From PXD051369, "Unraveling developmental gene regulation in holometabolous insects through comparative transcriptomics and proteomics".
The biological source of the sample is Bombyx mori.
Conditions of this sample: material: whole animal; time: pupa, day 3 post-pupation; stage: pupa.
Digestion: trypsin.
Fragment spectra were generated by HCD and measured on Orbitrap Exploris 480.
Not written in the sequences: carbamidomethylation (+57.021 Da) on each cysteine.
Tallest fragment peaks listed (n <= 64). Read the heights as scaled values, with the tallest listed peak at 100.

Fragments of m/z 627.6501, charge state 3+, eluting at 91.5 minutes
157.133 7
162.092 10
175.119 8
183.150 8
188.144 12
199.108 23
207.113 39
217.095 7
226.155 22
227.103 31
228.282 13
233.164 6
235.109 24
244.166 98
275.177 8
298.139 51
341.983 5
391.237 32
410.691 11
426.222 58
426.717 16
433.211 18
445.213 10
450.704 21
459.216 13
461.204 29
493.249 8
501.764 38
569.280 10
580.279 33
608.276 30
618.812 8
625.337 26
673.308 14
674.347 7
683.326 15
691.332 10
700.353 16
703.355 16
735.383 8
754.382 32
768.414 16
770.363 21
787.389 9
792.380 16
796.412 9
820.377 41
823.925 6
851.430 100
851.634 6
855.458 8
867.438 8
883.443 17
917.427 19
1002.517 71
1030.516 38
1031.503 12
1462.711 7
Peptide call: FSNWREPIPEAYFPK - very strong
Modifications: none; Calculated mass: 1879.9257 Da; Mass error: +1.5 ppm; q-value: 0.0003; Measured neutral mass: 1879.928 Da
Explained peaks:
157.133 7 ?
162.092 10 ?
175.119 8 ?
183.150 8 ?
188.144 12 ?
199.108 23 EP-CO internal
207.113 39 a2
217.095 7 b2-H2O
226.155 22 y2-H2O
227.103 31 EP internal
228.282 13 ?
233.164 6 ?
235.109 24 b2
244.166 98 y2
275.177 8 ?
298.139 51 PEA internal
341.983 5 ?
391.237 32 y3
410.691 11 b6++
426.222 58 y7++
426.717 16 ?
433.211 18 ?
445.213 10 ?
450.704 21 b7-NH3++
459.216 13 b7++
461.204 29 PEAY internal
493.249 8 ?
501.764 38 ?
569.280 10 ?
580.279 33 ?
608.276 30 PEAYF internal
618.812 8 ?
625.337 26 y5
673.308 14 ?
674.347 7 ?
683.326 15 ?
691.332 10 b5
700.353 16 ?
703.355 16 ?
735.383 8 ?
754.382 32 y6
768.414 16 ?
770.363 21 ?
787.389 9 ?
792.380 16 a6
796.412 9 ?
820.377 41 b6
823.925 6 y13++
851.430 100 y7
851.634 6 ?
855.458 8 ?
867.438 8 y14++
883.443 17 ?
917.427 19 b7
1002.517 71 a8
1030.516 38 b8
1031.503 12 ?
1462.711 7 ?